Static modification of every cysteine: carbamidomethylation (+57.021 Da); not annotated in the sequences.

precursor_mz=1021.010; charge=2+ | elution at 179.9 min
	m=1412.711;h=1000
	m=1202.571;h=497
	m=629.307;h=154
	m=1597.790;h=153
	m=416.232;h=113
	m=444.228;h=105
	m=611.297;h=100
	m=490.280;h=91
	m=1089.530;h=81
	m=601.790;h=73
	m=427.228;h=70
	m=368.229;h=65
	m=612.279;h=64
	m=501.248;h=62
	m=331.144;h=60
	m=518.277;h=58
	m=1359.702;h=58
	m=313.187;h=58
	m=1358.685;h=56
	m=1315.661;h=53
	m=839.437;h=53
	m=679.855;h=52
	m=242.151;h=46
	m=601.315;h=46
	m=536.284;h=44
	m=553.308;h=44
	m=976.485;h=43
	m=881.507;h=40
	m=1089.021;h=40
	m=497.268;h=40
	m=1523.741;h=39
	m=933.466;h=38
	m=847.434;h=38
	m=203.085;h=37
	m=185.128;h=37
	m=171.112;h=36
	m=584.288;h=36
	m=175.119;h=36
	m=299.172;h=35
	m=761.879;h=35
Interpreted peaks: 175.12 (y1 +R); 490.28 (y4 +AMI); 847.43 (y7 +ELD); 976.49 (y8 +E); 1202.57 (y10 +PQ(deam)); 601.79 (y10(2+)); 1315.66 (y11 +L); 1412.71 (y12 +P); 1597.79 (y14 +GQ); 203.09 (b2 +AM); 331.14 (b4 +AG); 444.23 (b5 +L); 501.25 (b6 +G); 629.31 (b7 +Q); 839.44 (b9 +PL); 1523.74 (y13-NH3); 761.88 (y13-H2O(2+)); 611.30 (b7-H2O); 612.28 (b7-NH3); 416.23 (a5); 601.32 (a7); 171.11 (int(GL)); 242.15 (int(AGL)); 299.17 (int(LGQ))
Proposed sequence: AMAGLGQPLPQ(deam)EELDAMIR (almost certain)
PTMs: deamidation on Q11; Formula: C87H145N23O29S2; Theoretical neutral mass: 2040.0020 Da; Backbone bonds with an ion: 11 of 18; Order taken from the database: A1-M2, A3-G4, P10-Q11, E13-D15, A16-I18

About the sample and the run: The sample material stems from Homo sapiens. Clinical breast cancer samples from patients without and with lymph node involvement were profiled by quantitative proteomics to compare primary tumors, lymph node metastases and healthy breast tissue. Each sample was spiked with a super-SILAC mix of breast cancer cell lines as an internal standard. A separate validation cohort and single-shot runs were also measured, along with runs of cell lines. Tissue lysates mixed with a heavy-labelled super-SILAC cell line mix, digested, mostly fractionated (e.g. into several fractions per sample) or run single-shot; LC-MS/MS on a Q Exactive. For digestion, trypsin was used. Fragmentation = HCD.